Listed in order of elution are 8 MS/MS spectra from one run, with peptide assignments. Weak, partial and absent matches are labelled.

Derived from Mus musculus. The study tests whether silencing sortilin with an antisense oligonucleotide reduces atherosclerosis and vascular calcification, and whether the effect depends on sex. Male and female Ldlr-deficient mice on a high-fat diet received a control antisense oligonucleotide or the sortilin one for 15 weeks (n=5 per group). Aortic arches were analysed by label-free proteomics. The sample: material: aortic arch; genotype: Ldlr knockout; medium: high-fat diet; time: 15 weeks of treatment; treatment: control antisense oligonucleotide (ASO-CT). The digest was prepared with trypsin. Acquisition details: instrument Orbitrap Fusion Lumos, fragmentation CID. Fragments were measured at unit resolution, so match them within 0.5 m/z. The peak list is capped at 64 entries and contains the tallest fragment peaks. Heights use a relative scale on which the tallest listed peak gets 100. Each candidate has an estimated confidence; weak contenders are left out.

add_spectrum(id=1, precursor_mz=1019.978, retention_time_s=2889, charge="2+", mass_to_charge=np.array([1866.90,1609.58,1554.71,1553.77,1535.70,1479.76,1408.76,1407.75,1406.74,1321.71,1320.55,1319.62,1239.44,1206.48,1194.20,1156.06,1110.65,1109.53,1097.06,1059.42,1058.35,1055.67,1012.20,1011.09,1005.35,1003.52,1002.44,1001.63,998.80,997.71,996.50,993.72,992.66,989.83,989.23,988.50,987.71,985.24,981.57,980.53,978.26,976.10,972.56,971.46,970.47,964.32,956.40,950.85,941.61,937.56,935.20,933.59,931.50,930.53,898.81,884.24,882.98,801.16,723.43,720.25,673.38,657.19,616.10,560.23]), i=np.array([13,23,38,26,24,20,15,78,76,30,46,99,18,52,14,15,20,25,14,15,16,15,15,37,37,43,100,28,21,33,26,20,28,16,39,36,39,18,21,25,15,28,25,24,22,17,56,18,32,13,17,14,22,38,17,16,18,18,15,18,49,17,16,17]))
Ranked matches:
  AATNFQSPYEEQLEQQR - high
Labelled peaks:
- 560.23: y4
- 673.38: y5
- 720.25: b7
- 930.53: y7
- 931.50: y7 M+1
- 980.53: b9
- 1011.09: precursor-H2O++
- 1109.53: b10
- 1110.65: b10 M+1
- 1319.62: y10
- 1320.55: y10 M+1
- 1406.74: y11
- 1407.75: y11 M+1
- 1479.76: b13

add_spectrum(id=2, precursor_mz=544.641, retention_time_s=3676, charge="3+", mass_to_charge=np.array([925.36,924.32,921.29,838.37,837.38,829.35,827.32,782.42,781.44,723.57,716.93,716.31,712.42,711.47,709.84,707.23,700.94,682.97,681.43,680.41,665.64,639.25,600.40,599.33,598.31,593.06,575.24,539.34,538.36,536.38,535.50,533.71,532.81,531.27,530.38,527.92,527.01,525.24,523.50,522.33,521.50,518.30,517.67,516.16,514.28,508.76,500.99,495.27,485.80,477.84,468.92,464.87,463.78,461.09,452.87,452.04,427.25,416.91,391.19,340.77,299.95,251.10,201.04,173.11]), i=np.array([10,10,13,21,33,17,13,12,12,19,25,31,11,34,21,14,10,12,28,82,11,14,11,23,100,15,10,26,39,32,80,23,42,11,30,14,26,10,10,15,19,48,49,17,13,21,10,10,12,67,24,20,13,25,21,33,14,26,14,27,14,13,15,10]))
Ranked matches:
  TVTSAAMTSALPIIQK - high
Labelled peaks:
- 173.11: a2
- 201.04: b2
- 485.80: y9++
- 517.67: b11++
- 598.31: y5
- 599.33: y5 M+1
- 711.47: y6
- 712.42: y6 M+1
- 716.31: y14++
- 782.42: y7
- 921.29: b10

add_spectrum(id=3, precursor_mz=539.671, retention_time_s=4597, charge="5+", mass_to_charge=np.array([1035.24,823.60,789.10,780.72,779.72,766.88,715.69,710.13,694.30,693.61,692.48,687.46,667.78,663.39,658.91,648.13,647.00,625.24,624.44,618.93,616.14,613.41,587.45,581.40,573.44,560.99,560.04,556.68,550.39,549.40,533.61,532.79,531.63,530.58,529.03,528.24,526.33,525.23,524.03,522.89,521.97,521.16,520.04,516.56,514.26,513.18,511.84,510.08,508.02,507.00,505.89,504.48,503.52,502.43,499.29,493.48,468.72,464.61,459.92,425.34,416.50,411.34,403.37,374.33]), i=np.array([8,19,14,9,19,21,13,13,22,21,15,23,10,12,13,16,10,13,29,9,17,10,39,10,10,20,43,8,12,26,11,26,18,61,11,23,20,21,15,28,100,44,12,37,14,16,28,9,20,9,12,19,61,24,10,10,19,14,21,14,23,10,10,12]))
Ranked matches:
  M[+15.9949]HDYDGNSLLDGLELSIAITHVHK - fairly high
Labelled peaks:
- 425.34: b7++
- 468.72: b8++
- 503.52: y9++
- 525.23: b9++
- 560.04: y10++
- 587.45: y16+++
- 667.78: b12++
- 766.88: y14++
- 789.10: b14++
- 823.60: y15++

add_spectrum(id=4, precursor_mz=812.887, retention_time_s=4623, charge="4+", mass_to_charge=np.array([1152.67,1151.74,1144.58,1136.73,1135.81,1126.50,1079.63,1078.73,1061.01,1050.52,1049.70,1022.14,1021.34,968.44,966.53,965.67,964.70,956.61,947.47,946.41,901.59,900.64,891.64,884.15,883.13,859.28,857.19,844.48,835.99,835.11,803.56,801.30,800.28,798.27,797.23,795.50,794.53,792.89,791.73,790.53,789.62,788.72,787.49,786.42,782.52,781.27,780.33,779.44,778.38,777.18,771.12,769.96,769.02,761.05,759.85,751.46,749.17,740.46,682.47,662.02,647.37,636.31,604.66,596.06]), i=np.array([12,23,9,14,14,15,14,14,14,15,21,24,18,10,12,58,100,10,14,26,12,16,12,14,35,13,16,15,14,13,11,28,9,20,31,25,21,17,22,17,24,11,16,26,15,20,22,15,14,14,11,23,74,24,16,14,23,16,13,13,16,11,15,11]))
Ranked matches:
  M[+15.9949]GEDM[+15.9949]HTIGFGIYEVPEELTGQTNIHLGK - fairly high
Labelled peaks:
- 769.02: y14++
- 883.13: y16++
- 964.70: y17++
- 1049.70: y19++
- 1151.74: y21++

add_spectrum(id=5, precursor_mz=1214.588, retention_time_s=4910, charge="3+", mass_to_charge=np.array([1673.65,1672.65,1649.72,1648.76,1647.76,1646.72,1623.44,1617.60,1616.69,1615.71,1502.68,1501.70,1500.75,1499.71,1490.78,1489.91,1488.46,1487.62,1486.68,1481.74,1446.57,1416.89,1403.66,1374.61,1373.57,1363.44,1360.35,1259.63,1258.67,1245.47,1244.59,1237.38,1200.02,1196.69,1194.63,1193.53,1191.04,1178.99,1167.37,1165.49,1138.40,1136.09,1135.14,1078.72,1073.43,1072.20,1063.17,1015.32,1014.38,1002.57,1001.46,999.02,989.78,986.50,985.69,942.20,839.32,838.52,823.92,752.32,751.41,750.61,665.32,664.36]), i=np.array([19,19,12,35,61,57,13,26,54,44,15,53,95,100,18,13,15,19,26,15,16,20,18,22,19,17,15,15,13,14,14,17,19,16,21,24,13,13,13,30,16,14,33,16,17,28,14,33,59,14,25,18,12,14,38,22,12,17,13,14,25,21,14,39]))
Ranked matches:
  KLDDQSEDEALELEGPLIM[+15.9949]PGSGSIYSSPGLYSK - fairly high
Labelled peaks:
- 664.36: y6
- 665.32: y6 M+1
- 751.41: y7
- 752.32: y7 M+1
- 823.92: y16++
- 838.52: y8
- 942.20: b17++
- 985.69: y19++
- 1001.46: y9
- 1002.57: y9 M+1
- 1014.38: y20++
- 1063.17: b19-H2O++
- 1072.20: b19++
- 1078.72: y21++
- 1135.14: y22++
- 1244.59: b11
- 1245.47: b11 M+1
- 1258.67: y12
- 1373.57: b12
- 1481.74: y15-H2O
- 1486.68: b13
- 1487.62: b13 M+1
- 1489.91: b28++
- 1499.71: y15
- 1500.75: y15 M+1
- 1615.71: b14
- 1616.69: b14 M+1
- 1623.44: b31++
- 1646.72: y16
- 1647.76: y16 M+1
- 1672.65: b15
- 1673.65: b15 M+1

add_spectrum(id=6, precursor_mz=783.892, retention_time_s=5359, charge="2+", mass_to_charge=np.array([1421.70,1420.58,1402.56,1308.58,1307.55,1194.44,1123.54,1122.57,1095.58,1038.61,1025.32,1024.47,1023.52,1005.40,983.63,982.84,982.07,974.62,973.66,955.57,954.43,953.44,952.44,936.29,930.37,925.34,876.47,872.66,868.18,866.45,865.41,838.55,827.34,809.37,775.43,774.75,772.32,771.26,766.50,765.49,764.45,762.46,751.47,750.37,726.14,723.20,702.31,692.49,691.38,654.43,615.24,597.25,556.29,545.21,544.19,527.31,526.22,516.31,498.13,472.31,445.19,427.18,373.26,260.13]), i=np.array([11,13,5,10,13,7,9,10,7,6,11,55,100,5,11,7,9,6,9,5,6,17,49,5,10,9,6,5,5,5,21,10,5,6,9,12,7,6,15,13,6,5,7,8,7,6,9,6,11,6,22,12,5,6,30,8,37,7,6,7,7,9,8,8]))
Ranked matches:
  DLDTVASDMM[+15.9949]VLLK - medium
  DLDTVASDM[+15.9949]MVLLK - very low
The peaks do not settle the modification site.
Labelled peaks for the first candidate:
- 260.13: y2
- 373.26: y3
- 427.18: b4-H2O
- 445.19: b4
- 472.31: y4
- 516.31: a5
- 526.22: b5-H2O
- 527.31: b5-H2O M+1
- 544.19: b5
- 545.21: b5 M+1
- 597.25: b6-H2O
- 615.24: b6
- 702.31: b7
- 750.37: y6
- 774.75: precursor-H2O++
- 865.41: y7
- 866.45: y7 M+1
- 930.37: b9-H2O
- 952.44: y8
- 953.44: y8 M+1
- 1005.40: y9-H2O
- 1023.52: y9
- 1024.47: y9 M+1
- 1122.57: y10
- 1123.54: y10 M+1
- 1194.44: b11
- 1307.55: b12
- 1308.58: b12 M+1
- 1402.56: b13-H2O
- 1420.58: b13
- 1421.70: b13 M+1

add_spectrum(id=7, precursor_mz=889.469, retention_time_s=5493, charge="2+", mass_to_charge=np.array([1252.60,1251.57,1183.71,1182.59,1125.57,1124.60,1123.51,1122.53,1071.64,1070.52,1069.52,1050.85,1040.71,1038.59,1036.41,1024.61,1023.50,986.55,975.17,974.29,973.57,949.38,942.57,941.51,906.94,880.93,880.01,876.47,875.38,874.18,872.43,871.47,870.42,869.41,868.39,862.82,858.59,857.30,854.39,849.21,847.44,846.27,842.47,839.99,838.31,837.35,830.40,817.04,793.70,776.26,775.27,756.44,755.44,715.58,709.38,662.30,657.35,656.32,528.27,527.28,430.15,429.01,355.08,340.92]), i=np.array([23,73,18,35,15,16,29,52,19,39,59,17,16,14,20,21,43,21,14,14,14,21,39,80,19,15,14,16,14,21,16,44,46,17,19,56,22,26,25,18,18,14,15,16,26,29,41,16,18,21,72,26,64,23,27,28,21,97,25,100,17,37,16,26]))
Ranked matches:
  YVADFLQWVEPIAAR - high
Labelled peaks:
- 527.28: y5
- 528.27: y5 M+1
- 656.32: y6
- 657.35: y6 M+1
- 709.38: b6
- 755.44: y7
- 756.44: y7 M+1
- 837.35: b7
- 941.51: y8
- 942.57: y8 M+1
- 1023.50: b8
- 1024.61: b8 M+1
- 1069.52: y9
- 1070.52: y9 M+1
- 1122.53: b9
- 1123.51: b9 M+1
- 1182.59: y10
- 1183.71: y10 M+1
- 1251.57: b10
- 1252.60: b10 M+1

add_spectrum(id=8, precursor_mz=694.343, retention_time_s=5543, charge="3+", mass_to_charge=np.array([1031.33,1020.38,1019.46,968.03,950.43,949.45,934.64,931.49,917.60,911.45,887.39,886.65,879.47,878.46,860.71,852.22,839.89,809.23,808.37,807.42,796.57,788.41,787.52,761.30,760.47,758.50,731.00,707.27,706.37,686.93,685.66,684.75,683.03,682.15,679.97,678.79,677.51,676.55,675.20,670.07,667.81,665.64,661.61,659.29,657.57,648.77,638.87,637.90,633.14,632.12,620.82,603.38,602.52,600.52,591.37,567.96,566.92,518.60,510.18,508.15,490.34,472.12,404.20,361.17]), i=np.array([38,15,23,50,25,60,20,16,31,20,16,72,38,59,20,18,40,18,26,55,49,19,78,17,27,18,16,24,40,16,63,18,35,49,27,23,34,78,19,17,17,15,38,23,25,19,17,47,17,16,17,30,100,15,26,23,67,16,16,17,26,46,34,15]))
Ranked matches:
  EM[+15.9949]NVLTEWLAATDTELTK - high
Labelled peaks:
- 361.17: y3
- 404.20: y7++
- 490.34: y4
- 566.92: b9++
- 591.37: y5
- 602.52: b10++
- 637.90: b11++
- 706.37: y6
- 707.27: y6 M+1
- 787.52: b14-H2O++ or y14-H2O++
- 796.57: y14++ or b14++
- 807.42: y7
- 808.37: y7 M+1
- 878.46: y8
- 879.47: y8 M+1
- 917.60: b16++
- 949.45: y9
- 950.43: y9 M+1
- 968.03: b17++
- 1019.46: b8
- 1020.38: b8 M+1